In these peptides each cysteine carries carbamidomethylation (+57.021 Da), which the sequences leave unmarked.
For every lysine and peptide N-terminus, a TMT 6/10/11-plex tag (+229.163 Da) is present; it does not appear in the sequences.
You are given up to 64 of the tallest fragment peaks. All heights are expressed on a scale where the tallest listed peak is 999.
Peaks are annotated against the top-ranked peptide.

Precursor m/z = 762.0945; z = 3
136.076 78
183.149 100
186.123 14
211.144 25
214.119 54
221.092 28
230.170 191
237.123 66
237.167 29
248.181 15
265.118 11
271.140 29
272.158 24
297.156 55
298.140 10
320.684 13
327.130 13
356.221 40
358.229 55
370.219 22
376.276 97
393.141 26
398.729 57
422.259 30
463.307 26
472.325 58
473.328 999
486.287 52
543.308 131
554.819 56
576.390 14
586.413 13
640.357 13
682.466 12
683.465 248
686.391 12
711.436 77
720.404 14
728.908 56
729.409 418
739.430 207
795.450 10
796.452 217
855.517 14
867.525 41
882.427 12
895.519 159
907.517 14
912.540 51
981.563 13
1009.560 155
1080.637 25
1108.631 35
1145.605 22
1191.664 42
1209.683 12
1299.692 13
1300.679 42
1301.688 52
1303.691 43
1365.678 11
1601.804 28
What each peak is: {"376.276": "y1 +K", "473.328": "y2 +P", "237.167": "y2^2+", "586.413": "y3 +I", "683.465": "y4 +P", "855.517": "y6 +GD", "912.540": "y7 +G", "358.229": "b1 +Q", "486.287": "b2 +Q", "543.308": "b3 +G", "640.357": "b4 +P", "739.430": "b5 +V", "796.452": "b6 +G", "895.519": "b7 +V", "1009.560": "b8 +N", "1108.631": "b9 +V", "1209.683": "b10 +T", "1601.804": "b14", "1191.664": "b10-18", "711.436": "a5", "867.525": "a7", "981.563": "a8", "1080.637": "a9", "183.149": "int PI-28", "186.123": "int VN-28", "211.144": "int PI", "214.119": "int VN", "221.092": "int YG", "237.123": "int TY-28", "265.118": "int TY", "271.140": "int GVN", "327.130": "int GGDP", "393.141": "int YGGD", "136.076": "Y immonium", "230.170": "cleaved tag"}
Possible sequences:
* QQGPVGVNVTYGGDPIPK, confident
Modified residues: only the fixed ones | Elemental formula: C97[13C]8H168N24[15N]2O30 | Calculated mass: 2283.2629 Da | Mass error: -0.5 ppm | Bond coverage: 16 of 17 | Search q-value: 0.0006 | Protein: Filamin-A (FLNA, P21333) | Position in protein: 941-958 | Neutral mass: 2283.262 Da | Residues the ladder does not order: G13-D14

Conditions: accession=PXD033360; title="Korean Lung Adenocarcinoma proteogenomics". The specimen is from Homo sapiens. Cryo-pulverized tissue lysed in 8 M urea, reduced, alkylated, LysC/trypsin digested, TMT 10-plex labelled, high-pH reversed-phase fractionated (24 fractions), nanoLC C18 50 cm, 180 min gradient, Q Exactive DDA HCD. Conditions of this sample: material: lung tissue; clinical group: never-smoker lung adenocarcinoma without EGFR or ALK alteration; extract: tryptic peptides, high-pH reversed-phase fraction, global proteome; fraction: 12. enzyme=trypsin. Mass spectrometer Q Exactive, fragmentation HCD.